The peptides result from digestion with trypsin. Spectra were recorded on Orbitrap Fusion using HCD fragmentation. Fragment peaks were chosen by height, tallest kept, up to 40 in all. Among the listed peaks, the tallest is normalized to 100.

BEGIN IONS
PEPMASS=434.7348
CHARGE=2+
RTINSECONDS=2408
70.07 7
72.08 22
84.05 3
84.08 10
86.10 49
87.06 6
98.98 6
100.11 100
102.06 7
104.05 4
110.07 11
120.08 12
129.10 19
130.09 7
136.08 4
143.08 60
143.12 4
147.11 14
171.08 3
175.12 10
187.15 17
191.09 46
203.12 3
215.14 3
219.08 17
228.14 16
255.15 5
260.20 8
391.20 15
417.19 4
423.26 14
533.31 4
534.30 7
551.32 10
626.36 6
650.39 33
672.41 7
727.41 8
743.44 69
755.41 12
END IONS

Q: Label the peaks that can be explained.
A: {"y1": 147.11, "y2": 260.20, "y3": 423.26, "y4": 551.32, "y5": 650.39, "b2": 219.08, "y1-H2O": 129.10, "y1-NH3": 130.09, "y4-NH3": 534.30, "a2": 191.09, "int VQY": 391.20, "immonium V": 72.08, "immonium Q-NH3": 84.05, "immonium K-NH3": 84.08, "immonium L/I": 86.10, "immonium M": 104.05, "immonium Y": 136.08}

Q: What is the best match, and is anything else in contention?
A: SMVQYLK (0.99)

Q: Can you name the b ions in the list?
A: b2.

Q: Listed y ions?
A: y1, y2, y3, y4 and y5.